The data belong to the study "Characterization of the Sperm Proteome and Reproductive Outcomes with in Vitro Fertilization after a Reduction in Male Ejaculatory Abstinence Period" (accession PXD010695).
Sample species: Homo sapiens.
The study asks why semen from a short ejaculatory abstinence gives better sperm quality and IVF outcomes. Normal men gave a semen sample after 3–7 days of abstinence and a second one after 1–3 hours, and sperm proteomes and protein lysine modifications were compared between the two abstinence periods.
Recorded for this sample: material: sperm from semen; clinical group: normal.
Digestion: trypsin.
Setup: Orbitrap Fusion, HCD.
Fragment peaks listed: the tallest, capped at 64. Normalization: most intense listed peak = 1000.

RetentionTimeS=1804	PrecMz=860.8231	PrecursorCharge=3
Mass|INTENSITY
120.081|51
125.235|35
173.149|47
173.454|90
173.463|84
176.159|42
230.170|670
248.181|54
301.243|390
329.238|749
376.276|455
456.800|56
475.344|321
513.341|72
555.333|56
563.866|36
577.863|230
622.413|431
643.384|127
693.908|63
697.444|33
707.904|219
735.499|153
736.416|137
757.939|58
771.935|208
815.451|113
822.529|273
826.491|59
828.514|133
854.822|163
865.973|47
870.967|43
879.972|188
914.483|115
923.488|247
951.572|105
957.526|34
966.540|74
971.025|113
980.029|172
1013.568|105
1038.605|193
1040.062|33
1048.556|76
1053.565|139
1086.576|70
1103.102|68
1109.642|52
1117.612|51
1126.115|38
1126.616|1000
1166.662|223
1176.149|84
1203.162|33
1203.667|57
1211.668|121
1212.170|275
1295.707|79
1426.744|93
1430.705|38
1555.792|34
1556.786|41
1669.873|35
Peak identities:
y1: 376.276
y2: 475.344
y3: 622.413
y4: 735.499
y5: 822.529
y6: 951.572
y7: 1038.605
y8: 1109.642
y9: 1166.662
y10: 1295.707
y11: 1426.744
y12: 1555.792
y14^2: 1013.568
y16^2: 1126.616
b1: 329.238
b3: 555.333
b4^2: 456.800
b5^2: 513.341
b6^2: 577.863
b7^2: 643.384
b8^2: 707.904
b9^2: 736.416
b10^2: 771.935
b11^2: 815.451
b12^2: 879.972
b13^2: 923.488
b14^2: 980.029
b15^2: 1053.565
b16^2: 1103.102
y16-18^2: 1117.612
b12-18^2: 870.967
b13-18^2: 914.483
b14-18^2: 971.025
a1: 301.243
precursor-18^3: 854.822
int PEK[TMT6plex]L: 697.444
int PEK[TMT6plex]LE: 826.491
int PEK[TMT6plex]LEM: 957.526
Imm-F: 120.081
cleaved tag: 230.170
y12 iso1: 1556.786
Matches:
1. [TMT6plex]-VPEK[TMT6plex]LEMEGASESLFVK[TMT6plex] - 0.99
Modified residues: a TMT 6/10/11-plex tag on the N-terminus, a TMT 6/10/11-plex tag on K4 and a TMT 6/10/11-plex tag on K17
Elemental formula: C108[13C]12H197N22[15N]3O34S
Calculated monoisotopic mass: 2579.4489 Da
Intensity explained: 83%
Source protein: Dynein axonemal heavy chain 6 (DNAH6, Q9C0G6)
Species: Homo sapiens
Order taken from the database: P2-E3